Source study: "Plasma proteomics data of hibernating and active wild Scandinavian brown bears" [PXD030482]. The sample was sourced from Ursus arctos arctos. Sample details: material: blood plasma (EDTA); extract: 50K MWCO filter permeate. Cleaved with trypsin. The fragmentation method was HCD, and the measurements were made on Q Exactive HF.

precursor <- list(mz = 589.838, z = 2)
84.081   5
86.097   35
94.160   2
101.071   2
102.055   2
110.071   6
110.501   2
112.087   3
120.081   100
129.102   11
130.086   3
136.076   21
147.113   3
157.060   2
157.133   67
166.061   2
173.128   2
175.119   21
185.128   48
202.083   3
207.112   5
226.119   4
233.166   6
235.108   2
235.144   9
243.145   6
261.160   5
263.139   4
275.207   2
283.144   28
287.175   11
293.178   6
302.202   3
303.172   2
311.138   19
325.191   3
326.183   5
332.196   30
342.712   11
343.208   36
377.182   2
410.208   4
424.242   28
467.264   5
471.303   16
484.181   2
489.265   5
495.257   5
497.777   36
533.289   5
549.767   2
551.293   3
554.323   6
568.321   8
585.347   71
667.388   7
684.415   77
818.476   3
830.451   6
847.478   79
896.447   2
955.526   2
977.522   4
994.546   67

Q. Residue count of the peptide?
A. Number of residues: 10.

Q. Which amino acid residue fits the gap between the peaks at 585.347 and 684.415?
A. They sit 99.068 apart, and that matches valine (V) (residue mass 99.068).

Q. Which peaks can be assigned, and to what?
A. imm K-NH3 (84.081) | imm L/I (86.097) | imm R-NH3 (112.087) | imm F (120.081) | imm Y (136.076) | a2 (157.133) | y1 (175.119) | b2 (185.128) | int. LF-CO (233.166) | int. YV-CO (235.144) | int. NK (243.145) | int. LF (261.160) | int. YV (263.139) | int. FY-CO (283.144) | y5^2 (293.178) | int. FY (311.138) | y3-NH3 (326.183) | b3 (332.196) | y6^2 (342.712) | y3 (343.208) | int. YVN (377.182) | int. FYV (410.208) | y7^2 (424.242) | b8^2 (467.264) | y4 (471.303) | y8-NH3^2 (489.265) | b4 (495.257) | y8^2 (497.777) | y9^2 (554.323) | y5-NH3 (568.321) | y5 (585.347) | y6-NH3 (667.388) | y6 (684.415) | y7-NH3 (830.451) | y7 (847.478) | y8-NH3 (977.522) | y8 (994.546)

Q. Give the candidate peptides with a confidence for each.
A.
  ALFYVNKPAR (confidence 0.99)

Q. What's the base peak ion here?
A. The peak at m/z 120.081 is the ion imm F, which here means the immonium ion of phenylalanine.

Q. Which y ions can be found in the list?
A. y1, y3, y4, y5, y6, y7, y8 and y9.

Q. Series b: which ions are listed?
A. b2, b3, b4 and b8.